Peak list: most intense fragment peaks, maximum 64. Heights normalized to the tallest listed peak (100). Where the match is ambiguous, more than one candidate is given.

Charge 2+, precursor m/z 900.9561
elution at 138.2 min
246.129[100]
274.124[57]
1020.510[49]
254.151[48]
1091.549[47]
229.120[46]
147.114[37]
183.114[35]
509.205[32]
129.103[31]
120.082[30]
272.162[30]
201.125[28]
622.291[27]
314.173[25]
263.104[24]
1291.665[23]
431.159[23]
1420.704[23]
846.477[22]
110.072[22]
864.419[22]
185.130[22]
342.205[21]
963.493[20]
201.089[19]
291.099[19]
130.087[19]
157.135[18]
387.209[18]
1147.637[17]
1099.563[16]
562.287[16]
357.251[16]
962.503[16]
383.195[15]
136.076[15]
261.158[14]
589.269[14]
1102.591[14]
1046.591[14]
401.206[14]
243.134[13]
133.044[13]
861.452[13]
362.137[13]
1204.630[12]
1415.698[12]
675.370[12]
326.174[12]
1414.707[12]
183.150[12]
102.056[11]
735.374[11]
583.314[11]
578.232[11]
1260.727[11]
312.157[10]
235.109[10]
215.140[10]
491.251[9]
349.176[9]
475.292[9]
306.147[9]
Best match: C(+57.02)LLSDIHTWLANTEK (confidence 0.99)
Modified residues: carbamidomethylation on C1
Elemental formula: C79H125N21O25S
Monoisotopic mass: 1799.8876 Da
Mass error: +5.6 ppm
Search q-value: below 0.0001
Neutral mass: 1799.898 Da
Residues the ladder does not order: C1-L2, S4-D5, N12-E14
Peak labels:
y1: 147.114
y4: 491.251
y5: 562.287
y6: 675.370
y7: 861.452
y8: 962.503
y9: 1099.563
y12: 1414.707
b2: 274.124
b3: 387.209
b5: 589.269
y1-H2O: 129.103
y1-NH3: 130.087
a1: 133.044
a2: 246.129
immonium E: 102.056
immonium H: 110.072

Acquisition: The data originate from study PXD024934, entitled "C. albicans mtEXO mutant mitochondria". Source species: Candida albicans. Protease used: trypsin. MS/MS on LTQ Orbitrap Elite, fragmentation by HCD.